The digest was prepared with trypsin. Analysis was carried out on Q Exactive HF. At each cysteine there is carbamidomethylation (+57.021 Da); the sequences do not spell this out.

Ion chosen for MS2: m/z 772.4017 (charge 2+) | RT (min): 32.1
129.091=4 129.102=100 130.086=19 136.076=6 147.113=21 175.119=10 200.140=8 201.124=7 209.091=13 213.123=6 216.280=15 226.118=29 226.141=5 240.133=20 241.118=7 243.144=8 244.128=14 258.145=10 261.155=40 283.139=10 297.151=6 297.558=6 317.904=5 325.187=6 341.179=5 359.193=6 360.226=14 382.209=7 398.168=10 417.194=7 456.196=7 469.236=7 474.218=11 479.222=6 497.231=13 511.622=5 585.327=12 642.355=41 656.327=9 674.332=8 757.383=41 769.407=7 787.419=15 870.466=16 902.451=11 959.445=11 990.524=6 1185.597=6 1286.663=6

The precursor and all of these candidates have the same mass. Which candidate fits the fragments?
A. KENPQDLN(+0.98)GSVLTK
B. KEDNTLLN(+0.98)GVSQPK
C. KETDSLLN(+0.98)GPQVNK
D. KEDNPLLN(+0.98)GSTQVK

Candidate C.

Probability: 99%
Fragment annotation:
147.11  y_1+
261.16  y_2+
360.23  y_3+
585.33  y_5+
642.36  y_6+
757.38  y_7+
870.47  y_8+
1185.60  y_11+
1286.66  y_12+
258.15  b_2+
359.19  b_3+
474.22  b_4+
674.33  b_6+
787.42  b_7+
902.45  b_8+
129.10  y_1-H2O+
130.09  y_1-NH3+
243.14  y_2-H2O+
244.13  y_2-NH3+
240.13  b_2-H2O+
241.12  b_2-NH3+
341.18  b_3-H2O+
656.33  b_6-H2O+
769.41  b_7-H2O+
201.12  internal SL
226.12  internal PQ
283.14  internal GPQ
325.19  internal PQV
382.21  internal GPQV
398.17  internal N(+0.98)GPQ
417.19  internal TDSL